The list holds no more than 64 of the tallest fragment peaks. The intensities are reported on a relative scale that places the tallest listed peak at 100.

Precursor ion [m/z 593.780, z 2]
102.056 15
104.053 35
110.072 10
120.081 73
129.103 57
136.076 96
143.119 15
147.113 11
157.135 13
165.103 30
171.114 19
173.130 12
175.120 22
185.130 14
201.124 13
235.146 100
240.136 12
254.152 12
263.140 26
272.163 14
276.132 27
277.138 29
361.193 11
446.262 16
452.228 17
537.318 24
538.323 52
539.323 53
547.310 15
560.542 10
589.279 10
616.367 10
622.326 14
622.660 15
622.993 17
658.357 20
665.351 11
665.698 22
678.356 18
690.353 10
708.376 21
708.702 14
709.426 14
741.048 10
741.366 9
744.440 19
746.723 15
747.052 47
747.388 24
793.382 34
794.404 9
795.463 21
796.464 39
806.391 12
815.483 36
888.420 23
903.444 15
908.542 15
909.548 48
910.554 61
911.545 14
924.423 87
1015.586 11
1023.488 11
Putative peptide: YVMDMTGLEK (99%)
Molecular formula: C51H83N11O17S2 | Share of listed intensity explained: 34% | Backbone bonds with an ion: 7 of 9 | Source protein: cysteine-S-conjugate beta-lyase (DEACI_1567, A0A8S0WG61) | Residues: 147-156
Fragment assignments: imm. E (102.056) | imm. M (104.053) | y1-H2O (129.103) | imm. Y (136.076) | y1 (147.113) | a2 (235.146) | TGL-H2O internal (254.152) | b2 (263.140) | TGL internal (272.163) | y4 (446.262) | y5 (547.310) | y6 (678.356) | y7 (793.382) | y8 (924.423) | y9 (1023.488)

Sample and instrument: The specimen is from Acididesulfobacillus acetoxydans. Experimental condition: strain: DSM 29876; material: cells; medium: anoxic basal medium with glycerol and yeast extract; time: mid-exponential phase; treatment: nitrate as electron acceptor (20 mM nitrate). Proteins were digested with trypsin. Instrument = Orbitrap Exploris 480; fragmentation = HCD.